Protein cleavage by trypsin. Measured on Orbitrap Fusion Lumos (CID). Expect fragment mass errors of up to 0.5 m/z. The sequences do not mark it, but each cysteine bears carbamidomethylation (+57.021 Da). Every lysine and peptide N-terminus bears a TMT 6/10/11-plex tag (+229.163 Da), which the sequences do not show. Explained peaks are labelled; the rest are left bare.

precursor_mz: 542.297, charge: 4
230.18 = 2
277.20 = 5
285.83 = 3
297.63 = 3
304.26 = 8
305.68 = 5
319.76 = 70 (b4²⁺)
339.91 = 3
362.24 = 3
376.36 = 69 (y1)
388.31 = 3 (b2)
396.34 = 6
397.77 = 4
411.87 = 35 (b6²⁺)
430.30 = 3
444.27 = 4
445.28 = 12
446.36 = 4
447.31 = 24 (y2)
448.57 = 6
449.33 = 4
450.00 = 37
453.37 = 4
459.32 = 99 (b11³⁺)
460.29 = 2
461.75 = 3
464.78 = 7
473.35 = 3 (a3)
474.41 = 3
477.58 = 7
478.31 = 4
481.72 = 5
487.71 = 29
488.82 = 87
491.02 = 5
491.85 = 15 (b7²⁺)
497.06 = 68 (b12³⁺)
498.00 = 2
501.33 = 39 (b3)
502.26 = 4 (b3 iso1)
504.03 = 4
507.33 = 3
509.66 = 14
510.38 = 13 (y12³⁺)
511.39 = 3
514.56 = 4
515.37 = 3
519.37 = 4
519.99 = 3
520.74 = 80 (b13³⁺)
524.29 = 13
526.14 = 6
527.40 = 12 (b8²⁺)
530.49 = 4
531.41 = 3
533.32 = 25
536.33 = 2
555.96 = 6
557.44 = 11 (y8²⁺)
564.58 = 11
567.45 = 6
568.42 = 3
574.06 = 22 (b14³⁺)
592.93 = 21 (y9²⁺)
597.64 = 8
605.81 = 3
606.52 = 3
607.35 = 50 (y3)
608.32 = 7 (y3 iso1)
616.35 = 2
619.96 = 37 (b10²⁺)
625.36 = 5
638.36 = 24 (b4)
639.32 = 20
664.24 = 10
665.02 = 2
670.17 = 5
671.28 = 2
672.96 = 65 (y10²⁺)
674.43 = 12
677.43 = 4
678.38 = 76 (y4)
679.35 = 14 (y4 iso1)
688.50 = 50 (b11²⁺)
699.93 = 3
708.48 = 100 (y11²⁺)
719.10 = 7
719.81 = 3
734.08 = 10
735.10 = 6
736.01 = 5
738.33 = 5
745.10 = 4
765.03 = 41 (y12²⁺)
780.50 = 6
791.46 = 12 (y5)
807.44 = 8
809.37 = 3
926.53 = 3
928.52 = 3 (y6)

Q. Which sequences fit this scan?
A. SALHLACAGQHLACAK
Probability correct: 0.99

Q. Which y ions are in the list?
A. y1, y2, y3, y4, y5, y6, y8, y9, y10, y11 and y12.

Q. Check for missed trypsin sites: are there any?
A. None present.